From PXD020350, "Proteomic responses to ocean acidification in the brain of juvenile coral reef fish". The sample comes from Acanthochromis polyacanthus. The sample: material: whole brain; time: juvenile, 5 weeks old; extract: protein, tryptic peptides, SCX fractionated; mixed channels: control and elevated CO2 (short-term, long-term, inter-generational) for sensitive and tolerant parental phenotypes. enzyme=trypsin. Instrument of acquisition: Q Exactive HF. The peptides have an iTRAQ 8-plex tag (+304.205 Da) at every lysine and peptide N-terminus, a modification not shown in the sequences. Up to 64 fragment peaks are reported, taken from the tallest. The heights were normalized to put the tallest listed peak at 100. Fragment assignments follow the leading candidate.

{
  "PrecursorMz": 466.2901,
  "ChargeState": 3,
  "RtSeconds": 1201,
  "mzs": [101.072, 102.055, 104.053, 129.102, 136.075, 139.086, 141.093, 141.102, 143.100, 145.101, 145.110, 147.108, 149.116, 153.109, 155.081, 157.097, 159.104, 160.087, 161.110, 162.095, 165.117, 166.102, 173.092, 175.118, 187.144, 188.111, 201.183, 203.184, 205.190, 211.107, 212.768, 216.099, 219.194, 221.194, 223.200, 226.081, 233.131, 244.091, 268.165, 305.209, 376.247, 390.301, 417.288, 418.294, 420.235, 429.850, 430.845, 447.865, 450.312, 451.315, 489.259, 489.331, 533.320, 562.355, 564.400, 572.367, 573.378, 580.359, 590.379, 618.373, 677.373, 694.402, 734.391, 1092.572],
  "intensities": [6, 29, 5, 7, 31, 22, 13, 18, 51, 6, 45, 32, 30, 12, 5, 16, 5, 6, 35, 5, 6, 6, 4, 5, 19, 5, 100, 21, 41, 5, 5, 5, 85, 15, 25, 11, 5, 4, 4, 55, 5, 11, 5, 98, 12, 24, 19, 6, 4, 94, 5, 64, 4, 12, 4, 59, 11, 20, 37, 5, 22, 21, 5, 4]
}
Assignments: Imm-E (102.055) | tag ion (305.209) | a1 (390.301) | b1 (418.294) | y1 (451.315) | b2 (489.331) | b3-H2O (572.367) | y2 (580.359) | b3 (590.379) | y3-NH3 (677.373) | y3 (694.402)
Possible identities:
* LATLNEK: 0.99
Modified residues: only the fixed ones | Elemental formula: C48[13C]14H109N15[15N]2O18 | Monoisotopic mass: 1395.8547 Da | Mass error: -4.4 ppm | Bonds covered: 6 of 6 | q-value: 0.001 | Protein: BRICK1 subunit of SCAR/WAVE actin nucleating complex (A0A3Q1F9Z7) | Residues: 47-53 | Order taken from the database: none